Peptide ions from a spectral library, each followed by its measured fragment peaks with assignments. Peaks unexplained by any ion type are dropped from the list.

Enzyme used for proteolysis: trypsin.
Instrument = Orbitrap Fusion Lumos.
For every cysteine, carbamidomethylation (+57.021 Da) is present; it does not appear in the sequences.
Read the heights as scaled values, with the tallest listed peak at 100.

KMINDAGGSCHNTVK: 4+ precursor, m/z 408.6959
230.077 | 9 = internal ND
246.181 | 12 = y2
252.109 | 5 = internal HN
260.143 | 11 = b2
298.096 | 6 = internal CH
343.161 | 9 = internal IND
347.230 | 6 = y3
373.227 | 21 = b3
379.684 | 9 = y6++
423.200 | 21 = y7++
442.706 | 5 = y8-H2O++
451.711 | 35 = y8++
461.271 | 15 = y4
470.243 | 18 = b4-NH3
471.217 | 6 = y9-H2O++
480.222 | 96 = y9++
487.270 | 11 = b4
499.172 | 8 = internal SCHN
515.740 | 13 = y10++
585.270 | 27 = b5-NH3
598.331 | 34 = y5
602.297 | 100 = b5
758.362 | 12 = y6
P(correct): 0.99